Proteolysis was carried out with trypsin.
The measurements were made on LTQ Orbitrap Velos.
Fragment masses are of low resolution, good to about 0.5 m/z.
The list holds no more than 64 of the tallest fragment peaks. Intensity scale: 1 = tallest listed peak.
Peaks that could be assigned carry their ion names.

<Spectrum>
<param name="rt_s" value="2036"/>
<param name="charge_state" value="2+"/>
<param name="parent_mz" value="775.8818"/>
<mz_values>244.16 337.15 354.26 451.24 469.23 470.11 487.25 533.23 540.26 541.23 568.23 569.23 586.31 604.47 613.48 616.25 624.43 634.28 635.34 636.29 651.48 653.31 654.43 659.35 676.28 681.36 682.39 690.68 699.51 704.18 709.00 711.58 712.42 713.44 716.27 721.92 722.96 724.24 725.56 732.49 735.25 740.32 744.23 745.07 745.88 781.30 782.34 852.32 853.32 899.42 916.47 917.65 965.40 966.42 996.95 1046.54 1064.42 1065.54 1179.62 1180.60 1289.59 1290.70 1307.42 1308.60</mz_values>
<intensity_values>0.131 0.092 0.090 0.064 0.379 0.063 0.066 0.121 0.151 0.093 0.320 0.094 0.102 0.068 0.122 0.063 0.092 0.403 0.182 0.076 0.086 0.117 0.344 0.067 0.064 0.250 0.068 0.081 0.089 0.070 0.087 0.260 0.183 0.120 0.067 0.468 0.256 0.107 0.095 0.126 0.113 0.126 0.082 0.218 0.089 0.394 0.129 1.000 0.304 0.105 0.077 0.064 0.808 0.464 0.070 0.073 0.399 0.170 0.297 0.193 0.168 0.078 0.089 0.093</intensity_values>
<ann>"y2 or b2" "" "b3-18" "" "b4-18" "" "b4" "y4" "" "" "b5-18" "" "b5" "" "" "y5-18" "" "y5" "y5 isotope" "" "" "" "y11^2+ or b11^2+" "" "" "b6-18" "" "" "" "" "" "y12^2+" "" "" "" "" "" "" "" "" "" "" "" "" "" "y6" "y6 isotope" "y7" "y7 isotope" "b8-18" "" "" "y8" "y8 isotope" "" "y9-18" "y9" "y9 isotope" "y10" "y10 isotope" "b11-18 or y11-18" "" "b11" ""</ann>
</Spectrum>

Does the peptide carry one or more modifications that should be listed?
Yes, report carbamidomethylation on C10.

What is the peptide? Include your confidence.
ENKDVLAFTC[Carbamidomethyl]EPK
Assignment confidence: very strong

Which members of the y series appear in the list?
y4, y5, y6, y7, y8, y9, y10 and y12.